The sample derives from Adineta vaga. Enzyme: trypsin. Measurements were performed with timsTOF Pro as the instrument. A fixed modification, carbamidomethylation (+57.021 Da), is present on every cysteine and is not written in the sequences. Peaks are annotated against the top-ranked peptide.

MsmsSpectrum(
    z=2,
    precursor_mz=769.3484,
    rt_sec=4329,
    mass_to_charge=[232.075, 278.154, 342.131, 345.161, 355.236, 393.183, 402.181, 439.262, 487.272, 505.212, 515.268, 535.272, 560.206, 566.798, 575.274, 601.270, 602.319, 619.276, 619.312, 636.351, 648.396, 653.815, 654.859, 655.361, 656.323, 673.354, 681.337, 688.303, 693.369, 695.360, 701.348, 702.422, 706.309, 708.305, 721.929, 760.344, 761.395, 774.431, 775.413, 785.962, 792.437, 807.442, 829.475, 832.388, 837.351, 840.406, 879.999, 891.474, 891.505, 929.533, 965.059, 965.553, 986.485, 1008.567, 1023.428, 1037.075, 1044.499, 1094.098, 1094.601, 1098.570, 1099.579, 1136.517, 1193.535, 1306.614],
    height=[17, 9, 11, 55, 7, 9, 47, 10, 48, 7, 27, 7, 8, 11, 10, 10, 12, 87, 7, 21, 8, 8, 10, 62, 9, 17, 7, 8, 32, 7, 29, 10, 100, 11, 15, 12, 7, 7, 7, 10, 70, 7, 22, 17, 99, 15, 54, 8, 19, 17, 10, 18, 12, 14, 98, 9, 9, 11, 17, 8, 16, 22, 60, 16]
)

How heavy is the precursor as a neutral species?
1536.682 Da, i.e. (m/z − 1.00728) × 2.

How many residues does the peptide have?
13 residues in total.

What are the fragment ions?
y2 (278.15), y3 (393.18), y5 (619.28), y6 (706.31), y7 (837.35), y8 (1023.43), y9 (1136.52), y10 (1193.54), y11 (1306.61), y11++ (653.82), b2 (232.08), b3 (345.16), b4 (402.18), b5 (515.27), b6 (701.35), b7 (832.39), y5-H2O (601.27), y6-H2O (688.30), a5 (487.27), a6 (673.35), parent-H2O++ (760.34), PED internal (342.13), ALGL internal (355.24)

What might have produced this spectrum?
1. CALGLWMSPEDMK 0.99
Likely interfering peptide: QGHSLIGVVNGSAVTSQFGQGNRPILLLSK, 4+, precursor 770.18. Ions: b6 (636.35), b7 (693.37), b8 (792.44), b9 (891.51)